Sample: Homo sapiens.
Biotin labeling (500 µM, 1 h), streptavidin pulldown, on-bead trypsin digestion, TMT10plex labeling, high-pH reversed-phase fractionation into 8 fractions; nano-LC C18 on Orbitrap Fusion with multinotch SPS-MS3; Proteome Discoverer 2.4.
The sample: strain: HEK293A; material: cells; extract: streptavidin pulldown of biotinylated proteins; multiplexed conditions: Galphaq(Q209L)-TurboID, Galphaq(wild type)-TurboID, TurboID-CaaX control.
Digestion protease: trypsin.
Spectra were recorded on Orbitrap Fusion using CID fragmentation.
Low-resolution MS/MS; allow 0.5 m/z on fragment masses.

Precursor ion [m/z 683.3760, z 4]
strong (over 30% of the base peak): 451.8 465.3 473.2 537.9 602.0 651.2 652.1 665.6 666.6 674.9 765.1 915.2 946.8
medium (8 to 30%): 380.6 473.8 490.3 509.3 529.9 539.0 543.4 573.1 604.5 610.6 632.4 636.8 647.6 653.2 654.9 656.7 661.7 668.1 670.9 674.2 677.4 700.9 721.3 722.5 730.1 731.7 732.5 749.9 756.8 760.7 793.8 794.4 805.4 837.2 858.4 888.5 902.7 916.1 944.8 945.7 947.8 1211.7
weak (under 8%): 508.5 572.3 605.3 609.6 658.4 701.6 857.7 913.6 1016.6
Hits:
1. [TMTpro]-QAQQQQQQQQGSRPPGLSK[TMTpro], firm, 99%
Modified residues: a TMTpro tag on the N-terminus and a TMTpro tag on K19
Molecular formula: C102[13C]14H194N34[15N]4O37
Calculated mass: 2729.4818 Da
Precursor error: -2.5 ppm
Backbone bonds with an ion: 11 of 18
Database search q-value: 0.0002
From protein: MAX gene-associated protein (MGA, Q8IWI9)
Residues: 972-990
Organism: Homo sapiens
Neutral mass: 2729.475 Da
Peak identities: 651.2 [y3+], 805.4 [y5+], 902.7 [y6+], 451.8 [y6++], 602.0 [y9++], 730.1 [y11++], 794.4 [y12++], 858.4 [y13++], 632.4 [b3+], 888.5 [b5+], 1016.6 [b6+], 700.9 [b9++], 765.1 [b10++], 837.2 [b12++], 915.2 [b13++], 529.9 [y12+++ or y7++]